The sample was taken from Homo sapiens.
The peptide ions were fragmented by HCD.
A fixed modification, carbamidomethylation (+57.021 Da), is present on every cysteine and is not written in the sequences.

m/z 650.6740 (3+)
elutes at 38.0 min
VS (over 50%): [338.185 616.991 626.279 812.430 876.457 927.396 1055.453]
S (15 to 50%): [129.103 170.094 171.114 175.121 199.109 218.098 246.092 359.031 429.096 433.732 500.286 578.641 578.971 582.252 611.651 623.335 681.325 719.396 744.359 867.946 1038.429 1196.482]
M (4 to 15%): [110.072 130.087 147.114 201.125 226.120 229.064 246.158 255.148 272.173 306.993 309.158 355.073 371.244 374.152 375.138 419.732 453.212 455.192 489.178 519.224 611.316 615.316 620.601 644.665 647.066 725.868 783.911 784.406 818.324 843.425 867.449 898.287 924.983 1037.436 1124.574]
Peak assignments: 175.121 y1 +R; 272.173 y2 +P; 371.244 y3 +V; 500.286 y4 +E; 615.316 y5 +D; 744.359 y6 +E; 843.425 y7 +V; 719.396 y12²⁺; 783.911 y13²⁺ +E; 812.430 y14²⁺ +G; 876.457 y15²⁺ +Q; 924.983 y16²⁺ +P; 616.991 y16³⁺; 199.109 b2 +TP; 725.868 b13²⁺; 255.148 y2-NH3; 867.449 y15-H2O²⁺; 867.946 y15-NH3²⁺; 309.158 b3-H2O; 171.114 a2; 644.665 precursor-H2O³⁺; 784.406 y13²⁺ M+1
Best candidate: TPQGELRPEVVEDEVPR
P(correct): 0.99
Mass error: +7.6 ppm
Explained intensity: 39%
From protein: SH3 domain-binding protein 5-like (SH3BP5L, Q7L8J4)
Residues the ladder does not order: L6-V10